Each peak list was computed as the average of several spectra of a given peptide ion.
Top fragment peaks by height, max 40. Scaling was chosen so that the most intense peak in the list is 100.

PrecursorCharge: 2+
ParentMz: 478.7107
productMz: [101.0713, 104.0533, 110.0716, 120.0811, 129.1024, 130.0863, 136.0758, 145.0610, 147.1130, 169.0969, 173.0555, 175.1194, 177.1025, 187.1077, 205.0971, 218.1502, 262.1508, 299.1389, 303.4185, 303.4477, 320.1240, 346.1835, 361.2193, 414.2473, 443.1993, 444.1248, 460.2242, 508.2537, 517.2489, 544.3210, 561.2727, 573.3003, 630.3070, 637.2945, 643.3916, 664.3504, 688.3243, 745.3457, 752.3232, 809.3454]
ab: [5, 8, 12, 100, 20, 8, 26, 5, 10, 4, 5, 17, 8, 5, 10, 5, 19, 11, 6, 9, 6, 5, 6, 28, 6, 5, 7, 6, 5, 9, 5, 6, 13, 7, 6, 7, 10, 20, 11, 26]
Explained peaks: 175.1194: y1 | 262.1508: y2 | 361.2193: y3 | 508.2537: y4 | 637.2945: y5 | 752.3232: y6 | 809.3454: y7 | 205.0971: b2 | 320.1240: b3 | 573.3003: y5-CH4SO | 688.3243: y6-CH4SO | 745.3457: y7-CH4SO | 177.1025: a2 | 145.0610: int GD-CO | 169.0969: int VS-H2O | 173.0555: int GD | 187.1077: int VS | 104.0533: imm. M | 120.0811: imm. F
Leading candidate: FGDEM[Oxidation]VSR
Assignment confidence: 99%
Other possibilities: -
Elemental formula: C39H61N11O15S
Calculated monoisotopic mass: 955.4069 Da

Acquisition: Sample from Escherichia coli. The data were collected using HCD fragmentation.